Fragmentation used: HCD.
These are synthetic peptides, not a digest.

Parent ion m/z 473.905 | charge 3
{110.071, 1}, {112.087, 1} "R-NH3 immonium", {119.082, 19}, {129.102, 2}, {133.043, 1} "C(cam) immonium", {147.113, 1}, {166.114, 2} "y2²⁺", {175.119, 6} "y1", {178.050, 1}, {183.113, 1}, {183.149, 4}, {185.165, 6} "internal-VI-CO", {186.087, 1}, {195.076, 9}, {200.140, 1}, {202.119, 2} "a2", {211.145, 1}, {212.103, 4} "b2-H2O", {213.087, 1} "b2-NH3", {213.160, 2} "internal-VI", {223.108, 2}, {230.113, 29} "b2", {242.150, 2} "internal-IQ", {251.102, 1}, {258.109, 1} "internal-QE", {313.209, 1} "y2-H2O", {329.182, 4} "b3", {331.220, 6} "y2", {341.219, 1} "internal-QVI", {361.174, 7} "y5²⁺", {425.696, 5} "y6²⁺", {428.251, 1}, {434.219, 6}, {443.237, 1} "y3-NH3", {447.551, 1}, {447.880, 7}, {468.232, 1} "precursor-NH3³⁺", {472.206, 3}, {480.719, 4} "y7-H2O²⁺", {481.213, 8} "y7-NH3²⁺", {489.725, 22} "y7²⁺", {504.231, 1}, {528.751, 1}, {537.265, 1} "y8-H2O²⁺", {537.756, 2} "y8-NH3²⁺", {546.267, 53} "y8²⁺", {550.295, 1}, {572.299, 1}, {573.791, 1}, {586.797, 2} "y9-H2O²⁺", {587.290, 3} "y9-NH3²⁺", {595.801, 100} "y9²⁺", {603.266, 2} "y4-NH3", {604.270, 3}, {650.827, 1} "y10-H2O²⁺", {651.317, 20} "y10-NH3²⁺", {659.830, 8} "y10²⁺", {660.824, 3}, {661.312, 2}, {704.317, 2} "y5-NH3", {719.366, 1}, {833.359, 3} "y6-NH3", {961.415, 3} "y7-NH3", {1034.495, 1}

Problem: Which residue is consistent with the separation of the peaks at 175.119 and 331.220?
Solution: The gap is 156.101, which matches arginine (R), residue mass 156.101.

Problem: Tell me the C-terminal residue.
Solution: Arginine, symbol R.

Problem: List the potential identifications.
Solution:
1) TQVIQETC[+57.0215]ERR	99%

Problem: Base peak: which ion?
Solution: m/z 595.801 is due to y9²⁺, that is, the last 9 residues (VIQETCERR), charge 2+.

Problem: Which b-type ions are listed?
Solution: b2 and b3.

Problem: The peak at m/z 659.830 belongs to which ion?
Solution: The m/z 659.830 peak is y10²⁺, meaning the last 10 residues (QVIQETCERR), charge 2+.

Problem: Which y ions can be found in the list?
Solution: y1, y2, y5, y6, y7, y8, y9 and y10.